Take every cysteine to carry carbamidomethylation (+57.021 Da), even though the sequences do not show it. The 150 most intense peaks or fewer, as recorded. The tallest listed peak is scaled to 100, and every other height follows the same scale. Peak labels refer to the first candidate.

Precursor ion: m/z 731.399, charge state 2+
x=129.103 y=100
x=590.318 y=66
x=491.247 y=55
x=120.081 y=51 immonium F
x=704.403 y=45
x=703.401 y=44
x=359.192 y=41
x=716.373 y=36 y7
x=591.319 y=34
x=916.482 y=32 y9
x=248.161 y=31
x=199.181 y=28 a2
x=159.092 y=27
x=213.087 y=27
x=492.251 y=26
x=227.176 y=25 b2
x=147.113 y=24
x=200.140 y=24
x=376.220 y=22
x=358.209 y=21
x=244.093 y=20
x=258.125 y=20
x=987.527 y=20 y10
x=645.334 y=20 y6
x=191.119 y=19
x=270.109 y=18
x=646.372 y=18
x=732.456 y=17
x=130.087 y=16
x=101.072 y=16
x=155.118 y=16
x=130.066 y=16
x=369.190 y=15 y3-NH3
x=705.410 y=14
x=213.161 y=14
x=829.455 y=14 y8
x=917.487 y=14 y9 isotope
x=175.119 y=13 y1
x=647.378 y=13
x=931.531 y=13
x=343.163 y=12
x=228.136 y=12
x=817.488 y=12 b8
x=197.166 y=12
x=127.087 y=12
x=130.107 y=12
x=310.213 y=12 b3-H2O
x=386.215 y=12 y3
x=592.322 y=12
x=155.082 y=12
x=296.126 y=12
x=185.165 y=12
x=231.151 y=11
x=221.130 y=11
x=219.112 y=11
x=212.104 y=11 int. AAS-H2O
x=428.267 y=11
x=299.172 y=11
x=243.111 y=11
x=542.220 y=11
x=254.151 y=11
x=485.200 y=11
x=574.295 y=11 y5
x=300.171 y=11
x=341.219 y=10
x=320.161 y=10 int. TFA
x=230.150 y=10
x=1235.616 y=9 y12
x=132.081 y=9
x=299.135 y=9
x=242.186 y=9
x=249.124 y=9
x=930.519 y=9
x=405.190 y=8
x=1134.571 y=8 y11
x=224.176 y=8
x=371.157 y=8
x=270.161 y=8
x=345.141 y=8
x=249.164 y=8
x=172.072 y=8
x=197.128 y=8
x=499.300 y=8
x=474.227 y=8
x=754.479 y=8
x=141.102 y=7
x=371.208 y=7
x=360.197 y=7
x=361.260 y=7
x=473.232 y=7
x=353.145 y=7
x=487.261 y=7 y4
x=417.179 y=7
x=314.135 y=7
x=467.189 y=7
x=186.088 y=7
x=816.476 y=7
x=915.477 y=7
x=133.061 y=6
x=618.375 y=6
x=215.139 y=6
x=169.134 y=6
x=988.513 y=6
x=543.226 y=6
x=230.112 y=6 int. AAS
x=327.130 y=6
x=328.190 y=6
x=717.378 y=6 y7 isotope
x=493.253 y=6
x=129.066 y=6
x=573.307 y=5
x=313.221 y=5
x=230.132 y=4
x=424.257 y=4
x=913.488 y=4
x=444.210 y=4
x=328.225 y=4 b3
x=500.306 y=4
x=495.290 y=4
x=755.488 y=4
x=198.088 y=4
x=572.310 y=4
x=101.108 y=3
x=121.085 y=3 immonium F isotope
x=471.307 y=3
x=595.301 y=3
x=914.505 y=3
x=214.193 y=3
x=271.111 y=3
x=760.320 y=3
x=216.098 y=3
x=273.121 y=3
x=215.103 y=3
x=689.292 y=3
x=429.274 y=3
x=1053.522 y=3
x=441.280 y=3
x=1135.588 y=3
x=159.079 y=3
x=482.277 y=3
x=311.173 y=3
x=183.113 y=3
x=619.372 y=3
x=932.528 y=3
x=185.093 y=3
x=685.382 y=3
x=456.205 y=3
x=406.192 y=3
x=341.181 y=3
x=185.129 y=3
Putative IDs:
1. LLTFASLAASTPNR (confidence 0.90)
Mods: none; Monoisotopic mass: 1460.7987 Da; Share of listed intensity explained: 21%; Cleavages seen: 11 of 13; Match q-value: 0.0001; Taxon: Neurospora crassa; Order taken from the database: P12-N13

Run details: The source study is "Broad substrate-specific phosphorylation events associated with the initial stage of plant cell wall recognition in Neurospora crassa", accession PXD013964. Sampled organism(s): Neurospora crassa. Recorded for this sample: strain: FGSC 2489; genotype: wild type; medium: Vogel's salts, pre-grown on 2% sucrose; treatment: D-xylose; dose: 2 mM; time: 2 minute. Digest: trypsin. Data acquired on Q Exactive.